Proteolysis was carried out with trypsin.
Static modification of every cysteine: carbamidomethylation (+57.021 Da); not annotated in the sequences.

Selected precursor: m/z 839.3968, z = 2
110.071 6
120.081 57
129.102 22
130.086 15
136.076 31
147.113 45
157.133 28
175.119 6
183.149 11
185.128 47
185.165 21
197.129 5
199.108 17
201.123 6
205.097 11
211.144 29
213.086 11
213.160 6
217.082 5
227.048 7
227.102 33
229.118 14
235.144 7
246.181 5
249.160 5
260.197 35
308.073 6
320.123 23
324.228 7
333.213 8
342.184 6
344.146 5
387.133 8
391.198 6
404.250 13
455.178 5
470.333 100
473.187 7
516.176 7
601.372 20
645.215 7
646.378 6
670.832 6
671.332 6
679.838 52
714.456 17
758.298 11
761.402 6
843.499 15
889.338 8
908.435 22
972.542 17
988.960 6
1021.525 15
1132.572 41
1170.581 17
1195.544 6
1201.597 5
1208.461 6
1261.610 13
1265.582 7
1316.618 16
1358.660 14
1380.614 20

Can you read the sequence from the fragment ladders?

The precursor, m/z 839.3968 with charge state 2+, has neutral mass 1676.779 Da.

Reading from the C-terminal end, the y series starts at water plus a proton (19.018):
y1 147.113: +128.095 = K
y2 260.197: +113.084 = L/I
y4 470.333: +210.136 = tentatively L/I + P, order unknown
y5 601.372: +131.039 = M
y6 714.456: +113.084 = L/I
y7 843.499: +129.043 = E
y8 972.542: +129.043 = E
y9 1132.572: +160.030 = C(+57.02)
y10 1261.610: +129.038 = E
y11 1358.660: +97.050 = P
From the last y ion to the intact peptide (MH+): 319.13 = residues left unassigned

Series: b; read from: N-terminus; start: a proton (1.007):
b2 205.097: +204.090 = tentatively F + G, order unknown
b3 320.123: +115.026 = D
b(n) 1208.461: +888.338 = residues left unassigned

Putting the steps together: <204.090>DPECEELM<210.136>LK. This is not a full sequence. Read L as L or I.

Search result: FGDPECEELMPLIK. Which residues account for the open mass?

- FG: calculated 204.090, observed 204.090
- PL: calculated 210.137, observed 210.136
Its calculated mass is 1676.779 Da, and the precursor gives 1676.779.

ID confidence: near certain, 99%
Fragment assignments: 147.113 (y1+) | 260.197 (y2+) | 470.333 (y4+) | 601.372 (y5+) | 714.456 (y6+) | 843.499 (y7+) | 972.542 (y8+) | 1132.572 (y9+) | 1261.610 (y10+) | 1358.660 (y11+) | 679.838 (y11++) | 205.097 (b2+) | 320.123 (b3+) | 1208.461 (b10+) | 129.102 (y1-H2O+) | 130.086 (y1-NH3+) | 670.832 (y11-H2O++) | 183.149 (PL-CO internal) | 199.108 (PE-CO internal) | 211.144 (PL internal) | 213.086 (DP internal) | 227.102 (PE internal) | 324.228 (PLI internal) | 342.184 (LMP internal) | 387.133 (PEC internal) | 516.176 (PECE internal) | 645.215 (PECEE internal) | 758.298 (PECEEL internal) | 120.081 (imm F) | 671.332 (y11-H2O++ M+1)